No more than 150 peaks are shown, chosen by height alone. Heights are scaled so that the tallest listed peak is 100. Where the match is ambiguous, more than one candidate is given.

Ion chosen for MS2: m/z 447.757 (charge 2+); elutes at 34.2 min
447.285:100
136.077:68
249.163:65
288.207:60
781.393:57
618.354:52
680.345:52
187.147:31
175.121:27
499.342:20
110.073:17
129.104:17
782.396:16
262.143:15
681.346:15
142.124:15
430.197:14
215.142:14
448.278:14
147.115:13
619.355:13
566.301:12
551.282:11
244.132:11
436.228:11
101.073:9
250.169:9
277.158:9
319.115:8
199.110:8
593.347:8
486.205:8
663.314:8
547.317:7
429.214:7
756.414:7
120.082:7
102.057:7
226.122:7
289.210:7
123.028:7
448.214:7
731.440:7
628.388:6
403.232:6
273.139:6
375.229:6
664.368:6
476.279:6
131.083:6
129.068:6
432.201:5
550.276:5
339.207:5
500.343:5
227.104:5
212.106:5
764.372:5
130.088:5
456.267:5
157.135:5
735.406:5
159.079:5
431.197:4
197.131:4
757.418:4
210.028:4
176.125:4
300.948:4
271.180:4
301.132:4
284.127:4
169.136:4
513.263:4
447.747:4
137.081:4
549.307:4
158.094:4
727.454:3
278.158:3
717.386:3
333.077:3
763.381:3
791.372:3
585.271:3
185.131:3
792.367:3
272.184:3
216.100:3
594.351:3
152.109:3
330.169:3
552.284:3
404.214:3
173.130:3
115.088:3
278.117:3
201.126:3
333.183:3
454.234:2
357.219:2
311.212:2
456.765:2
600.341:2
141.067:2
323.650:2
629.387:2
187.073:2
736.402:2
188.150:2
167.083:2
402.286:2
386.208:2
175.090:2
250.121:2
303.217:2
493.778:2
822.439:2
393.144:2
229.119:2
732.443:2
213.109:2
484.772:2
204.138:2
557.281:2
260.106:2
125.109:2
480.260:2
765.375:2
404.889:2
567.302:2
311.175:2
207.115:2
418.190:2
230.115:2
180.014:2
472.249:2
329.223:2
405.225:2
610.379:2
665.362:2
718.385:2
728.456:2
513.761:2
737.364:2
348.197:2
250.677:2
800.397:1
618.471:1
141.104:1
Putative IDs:
1. YIAATIDK | firm, 99%
Modified residues: none
Share of listed intensity explained: 26%
Cleavages seen: 7 of 7
Residues whose order the peaks leave open: none
Ions assigned: 136.077: immonium Y; 249.163: a2+; 618.354: y6+; 129.104: y1-H2O+; 262.143: y2+; 147.115: y1+; 619.355: y6+ isotope; 244.132: y2-H2O+; 277.158: b2+; 547.317: y5+; 731.440: y7+; 375.229: y3+; 476.279: y4+; 130.088: y1-NH3+; 137.081: immonium Y isotope; 330.169: internal-TID; 357.219: y3-H2O+; 600.341: y6-H2O+; 732.443: y7+ isotope; 348.197: b3+

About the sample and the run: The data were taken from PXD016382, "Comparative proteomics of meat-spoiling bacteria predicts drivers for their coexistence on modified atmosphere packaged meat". The sample was digested using trypsin. Peptides were fragmented with HCD and the spectra were recorded on Q Exactive HF-X.